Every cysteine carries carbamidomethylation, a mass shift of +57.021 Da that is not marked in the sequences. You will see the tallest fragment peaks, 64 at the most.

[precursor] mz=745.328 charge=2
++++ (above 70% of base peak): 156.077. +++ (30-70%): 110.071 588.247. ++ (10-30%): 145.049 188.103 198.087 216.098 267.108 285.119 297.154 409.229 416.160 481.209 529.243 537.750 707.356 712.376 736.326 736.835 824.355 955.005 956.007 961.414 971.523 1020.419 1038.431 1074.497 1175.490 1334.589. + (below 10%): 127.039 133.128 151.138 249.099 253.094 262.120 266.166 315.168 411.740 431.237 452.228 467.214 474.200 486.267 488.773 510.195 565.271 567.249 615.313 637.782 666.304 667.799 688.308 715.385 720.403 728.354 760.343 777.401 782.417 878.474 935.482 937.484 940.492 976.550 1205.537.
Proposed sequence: NTVHDQEHIMEH (near certain)
Elemental formula: C61H92N20O22S
Calculated mass: 1488.6416 Da
Backbone bonds with an ion: 10 of 11
Measured neutral mass: 1488.641 Da
Ion assignments:
ion	m/z
y1	156.077
y2	285.119
y3	416.160
y4	529.243
y5	666.304
y8	1038.431
y9	1175.490
y9^2+	588.247
y10^2+	637.782
y11^2+	688.308
b2	216.098
b3	315.168
b4	452.228
b5	567.249
b7	824.355
b8	961.414
b8^2+	481.209
b9	1074.497
b9^2+	537.750
b10	1205.537
b11	1334.589
b11^2+	667.799
y2-H2O	267.108
y8-H2O	1020.419
b2-H2O	198.087
b3-H2O	297.154
a2	188.103
p-H2O^2+	736.326
internal-HD	253.094
internal-HDQE	510.195
immonium H	110.071

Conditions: The sample was obtained from Homo sapiens. Fragmented by HCD.